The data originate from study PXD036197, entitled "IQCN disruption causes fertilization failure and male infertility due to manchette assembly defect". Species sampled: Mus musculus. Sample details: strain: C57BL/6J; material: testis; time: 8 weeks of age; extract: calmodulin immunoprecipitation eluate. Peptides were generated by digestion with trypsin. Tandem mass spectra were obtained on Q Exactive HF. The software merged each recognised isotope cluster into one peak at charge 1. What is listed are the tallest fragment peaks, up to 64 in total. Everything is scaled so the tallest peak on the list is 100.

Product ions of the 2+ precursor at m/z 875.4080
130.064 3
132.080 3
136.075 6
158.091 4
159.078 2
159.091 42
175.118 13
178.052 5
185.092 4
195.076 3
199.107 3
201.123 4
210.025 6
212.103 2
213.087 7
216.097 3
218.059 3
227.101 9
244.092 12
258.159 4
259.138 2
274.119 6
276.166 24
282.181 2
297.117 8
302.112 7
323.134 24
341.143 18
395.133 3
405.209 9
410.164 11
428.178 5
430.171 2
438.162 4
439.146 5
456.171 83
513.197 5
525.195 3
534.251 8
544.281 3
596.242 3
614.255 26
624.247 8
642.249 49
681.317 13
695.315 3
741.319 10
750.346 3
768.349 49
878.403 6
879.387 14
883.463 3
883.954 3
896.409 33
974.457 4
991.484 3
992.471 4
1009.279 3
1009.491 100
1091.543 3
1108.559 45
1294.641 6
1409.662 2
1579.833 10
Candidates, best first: {"[-17.0265]-QTQDWVLQSFEETR": "firm, 99%"}
Mods: cyclisation to pyroglutamate on the N-terminus | Backbone bonds with an ion: 12 of 13 | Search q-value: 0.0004 | Measured neutral mass: 1748.801 Da
Matched peaks:
130.064 3 unknown
132.080 3 unknown
136.075 6 unknown
158.091 4 y(1)-NH3
159.078 2 unknown
159.091 42 Imm-W
175.118 13 y(1)
178.052 5 unknown
185.092 4 a(2)
195.076 3 b(2)-H2O
199.107 3 unknown
201.123 4 unknown
210.025 6 unknown
212.103 2 unknown
213.087 7 b(2)
216.097 3 internal QS
218.059 3 unknown
227.101 9 unknown
244.092 12 internal QD
258.159 4 y(2)-H2O
259.138 2 y(2)-NH3
274.119 6 internal DW-CO
276.166 24 y(2)
282.181 2 unknown
297.117 8 unknown
302.112 7 internal DW
323.134 24 b(3)-H2O
341.143 18 b(3)
395.133 3 unknown
405.209 9 y(3)
410.164 11 unknown
428.178 5 a(4)
430.171 2 internal QDW
438.162 4 b(4)-H2O
439.146 5 b(4)-NH3
456.171 83 b(4)
513.197 5 unknown
525.195 3 unknown
534.251 8 y(4)
544.281 3 unknown
596.242 3 unknown
614.255 26 a(5)
624.247 8 unknown
642.249 49 b(5)
681.317 13 y(5)
695.315 3 unknown
741.319 10 b(6)
750.346 3 y(6)-H2O
768.349 49 y(6)
878.403 6 y(7)-H2O
879.387 14 y(7)-NH3
883.463 3 unknown
883.954 3 unknown
896.409 33 y(7)
974.457 4 unknown
991.484 3 y(8)-H2O
992.471 4 y(8)-NH3
1009.279 3 unknown
1009.491 100 y(8)
1091.543 3 y(9)-NH3
1108.559 45 y(9)
1294.641 6 y(10)
1409.662 2 y(11)
1579.833 10 unknown